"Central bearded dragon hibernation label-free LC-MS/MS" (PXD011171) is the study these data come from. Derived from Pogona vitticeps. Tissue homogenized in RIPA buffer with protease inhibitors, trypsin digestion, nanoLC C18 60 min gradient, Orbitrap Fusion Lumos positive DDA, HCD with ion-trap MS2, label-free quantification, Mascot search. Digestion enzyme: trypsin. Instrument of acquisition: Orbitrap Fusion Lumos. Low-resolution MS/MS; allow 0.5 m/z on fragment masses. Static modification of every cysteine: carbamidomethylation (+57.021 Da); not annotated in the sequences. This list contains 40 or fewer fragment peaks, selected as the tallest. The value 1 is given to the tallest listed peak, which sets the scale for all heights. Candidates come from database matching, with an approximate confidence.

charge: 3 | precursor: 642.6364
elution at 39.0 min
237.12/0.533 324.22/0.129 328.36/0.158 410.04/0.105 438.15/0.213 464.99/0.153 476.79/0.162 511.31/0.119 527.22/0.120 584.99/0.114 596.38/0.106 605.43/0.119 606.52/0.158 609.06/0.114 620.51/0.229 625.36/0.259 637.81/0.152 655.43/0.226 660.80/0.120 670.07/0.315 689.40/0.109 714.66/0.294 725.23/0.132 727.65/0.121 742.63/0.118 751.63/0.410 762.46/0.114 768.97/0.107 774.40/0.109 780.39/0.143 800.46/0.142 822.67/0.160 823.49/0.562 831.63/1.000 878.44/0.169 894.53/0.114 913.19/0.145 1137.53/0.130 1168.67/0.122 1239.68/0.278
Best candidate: TYCYVADTKEEYAKGK
Certainty: very strong
PTMs: only the fixed ones; Calculated monoisotopic mass: 1924.8877 Da; Precursor error: -0.2 ppm; Intensity explained: 45%; Bond coverage: 9 of 15; From protein: Myosin-3 (LOC110075072, A0ABM5FM89); Protein's organism: Pogona vitticeps; Measured neutral mass: 1924.887 Da
Peak labels:
  831.63 y14^2+
  237.12 a2
  751.63 y13^2+
  670.07 y12^2+
  1239.68 y11
  620.51 y11^2+
  476.79 y8^2+
  913.19 y15^2+
  1168.67 y10
  527.22 y9^2+
  584.99 y10^2+
  762.46 b12^2+
  609.06 y15^3+